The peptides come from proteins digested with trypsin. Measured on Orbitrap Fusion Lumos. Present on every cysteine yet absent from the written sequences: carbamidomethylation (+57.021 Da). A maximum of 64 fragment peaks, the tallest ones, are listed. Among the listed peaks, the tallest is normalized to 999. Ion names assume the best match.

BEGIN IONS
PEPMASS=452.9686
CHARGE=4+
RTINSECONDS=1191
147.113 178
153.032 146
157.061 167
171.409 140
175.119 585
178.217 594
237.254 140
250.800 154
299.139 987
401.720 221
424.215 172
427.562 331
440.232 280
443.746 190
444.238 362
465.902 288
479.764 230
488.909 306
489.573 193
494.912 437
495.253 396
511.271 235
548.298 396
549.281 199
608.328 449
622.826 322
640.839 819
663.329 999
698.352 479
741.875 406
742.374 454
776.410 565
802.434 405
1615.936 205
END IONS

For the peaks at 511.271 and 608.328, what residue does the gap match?
The gap comes to 97.057. The residue that fits is proline (P), residue mass 97.053.

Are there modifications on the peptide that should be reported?
No.

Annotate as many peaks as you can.
175.119 y1, 440.232 y3, 511.271 y4, 608.328 y5, 802.434 y7, 401.720 y7^2+, 479.764 y8^2+, 548.298 y9^2+, 640.839 y11^2+, 427.562 y11^3+, 698.352 y12^2+, 465.902 y12^3+, 741.875 y13^2+, 494.912 y13^3+, 299.139 a2, 742.374 y13^2+ iso1

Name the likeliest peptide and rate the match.
- YYSDGQHRPPPAQHR 99%

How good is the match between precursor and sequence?
Calculated m/z 452.9698 implies an error of -2.7 ppm.

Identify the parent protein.
Claudin-23 (CLDN23, Q96B33), residues 223 to 237.